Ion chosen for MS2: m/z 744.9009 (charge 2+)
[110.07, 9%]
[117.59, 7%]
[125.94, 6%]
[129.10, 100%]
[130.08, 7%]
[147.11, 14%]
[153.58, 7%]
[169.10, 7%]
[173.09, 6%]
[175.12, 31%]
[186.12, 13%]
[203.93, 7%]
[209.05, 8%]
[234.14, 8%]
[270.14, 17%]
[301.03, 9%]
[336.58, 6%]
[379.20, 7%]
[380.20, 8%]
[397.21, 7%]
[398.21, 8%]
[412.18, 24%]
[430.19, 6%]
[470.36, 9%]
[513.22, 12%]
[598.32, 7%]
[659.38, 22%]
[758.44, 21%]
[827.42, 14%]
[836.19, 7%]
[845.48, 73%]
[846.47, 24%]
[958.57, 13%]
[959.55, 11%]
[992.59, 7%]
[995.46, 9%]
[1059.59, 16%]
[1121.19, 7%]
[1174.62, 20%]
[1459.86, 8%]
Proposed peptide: EGKDTISVTGNVLR
Match probability: 99%
Chemical formula: C62H109N19O23 | Error: -4.8 ppm | Matched intensity: 40% | Bonds covered: 7 of 13 | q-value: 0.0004 | From protein: Isocitrate dehydrogenase [NADP] (idh, A0A0K2G8E9) | Protein positions: 535-548 | Precursor neutral mass: 1487.787 Da | Order taken from the database: E1-K3, T9-L13
Identified fragments: 175.12 -> y1+, 412.18 -> b4-H2O+, 430.19 -> b4+, 513.22 -> b5-H2O+, 659.38 -> y6+, 758.44 -> y7+, 845.48 -> y8+, 958.57 -> y9+, 1059.59 -> y10+, 1174.62 -> y11+

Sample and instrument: The sample originates from Nitrospira moscoviensis. The sample: run type: fraction series; strain: M-1; genome: NZ_CP011801.1; material: cells; medium: NOB mineral salts medium with nitrite; setting: membrane bioreactor, steady state; extract: soluble protein fraction, high pH reversed-phase fractionated; fraction: high pH fraction 3. The protease here was trypsin. Data were collected on Q Exactive.